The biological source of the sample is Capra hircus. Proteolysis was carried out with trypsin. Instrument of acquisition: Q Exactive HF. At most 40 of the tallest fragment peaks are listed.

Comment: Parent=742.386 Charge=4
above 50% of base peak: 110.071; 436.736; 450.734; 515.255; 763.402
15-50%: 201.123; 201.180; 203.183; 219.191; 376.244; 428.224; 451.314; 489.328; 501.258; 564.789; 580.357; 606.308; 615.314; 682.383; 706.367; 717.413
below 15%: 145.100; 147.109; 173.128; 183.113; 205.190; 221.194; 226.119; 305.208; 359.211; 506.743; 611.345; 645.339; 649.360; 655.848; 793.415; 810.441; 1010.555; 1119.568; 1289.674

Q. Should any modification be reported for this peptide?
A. Reportable modification: yes; an iTRAQ 8-plex tag on the N-terminus, carbamidomethylation on C3, oxidation on M17 and an iTRAQ 8-plex tag on K21.

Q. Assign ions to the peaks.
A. y1 at 451.314, y2 at 580.357, y3 at 717.413, y3^2 at 359.211, b1 at 376.244, b2 at 489.328, b3 at 649.360, b4 at 763.402, b5^2 at 450.734, b6^2 at 515.255, b7^2 at 564.789, b8^2 at 615.314, y7-CH4SO at 1119.568, y9-CH4SO at 1289.674, b6-NH3^2 at 506.743, b8-H2O^2 at 606.308, b10-H2O^2 at 706.367, int VT-CO at 173.128, int VT-H2O at 183.113, int VT at 201.123, imm. H at 110.071, cleaved tag at 305.208

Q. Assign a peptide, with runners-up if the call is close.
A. [iTRAQ8plex]-ALC[Carbamidomethyl]NHEVTVTAIGIGDM[Oxidation]FHEK[iTRAQ8plex] (almost certain, 99%)

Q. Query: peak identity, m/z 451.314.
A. m/z 451.314 is y1: the last residue (K), charge 1+.

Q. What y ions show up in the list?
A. y1, y2 and y3.

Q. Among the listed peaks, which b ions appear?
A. b1, b2, b3, b4, b5, b6, b7 and b8.